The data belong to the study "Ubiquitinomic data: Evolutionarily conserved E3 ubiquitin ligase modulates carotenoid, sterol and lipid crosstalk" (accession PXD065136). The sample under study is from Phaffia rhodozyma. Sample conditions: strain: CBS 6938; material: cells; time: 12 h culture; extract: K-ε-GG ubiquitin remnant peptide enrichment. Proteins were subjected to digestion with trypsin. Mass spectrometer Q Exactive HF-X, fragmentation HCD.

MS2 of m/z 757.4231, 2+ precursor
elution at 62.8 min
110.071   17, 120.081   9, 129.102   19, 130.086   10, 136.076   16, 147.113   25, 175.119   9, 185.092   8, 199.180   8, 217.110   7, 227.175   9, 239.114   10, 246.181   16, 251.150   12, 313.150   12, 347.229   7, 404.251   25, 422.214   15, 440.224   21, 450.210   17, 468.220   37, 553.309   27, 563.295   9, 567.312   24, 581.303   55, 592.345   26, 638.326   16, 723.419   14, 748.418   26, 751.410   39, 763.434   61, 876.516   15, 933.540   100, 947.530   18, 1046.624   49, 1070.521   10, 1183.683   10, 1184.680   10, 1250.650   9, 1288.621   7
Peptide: AGTTHLGLPVYGTVK
Certainty: confident, 99%
Could also be: none
Elemental formula: C69H112N18O20
Monoisotopic mass: 1512.8300 Da
Intensity explained: 90%
Bond coverage: 10 of 14
Protein: Succinate--CoA ligase [ADP-forming] subunit alpha, mitochondrial (A0A0F7SM56)
Organism: Phaffia rhodozyma
Neutral mass: 1512.832 Da
Residues whose order the peaks leave open: A1-T4, P9-V10
Peaks accounted for:
y9 933.540
y7 763.434
b6 581.303
y10 1046.624
b8 751.410
b5 468.220
a6 553.309
y11++ 592.345
prec-H2O++ 748.418
y1 147.113
y4 404.251
y5 567.312
a5 440.224
y1-H2O 129.102
b10 947.530
Imm-H 110.071
b5-H2O 450.210
Imm-Y 136.076
b7 638.326
y2 246.181
y8 876.516
a8 723.419
internal HL 251.150
b4-H2O 313.150
internal TH 239.114
y11 M+1 1184.680
y1-NH3 130.086
y11 1183.683
b13-H2O 1250.650
b6-H2O 563.295
y3 347.229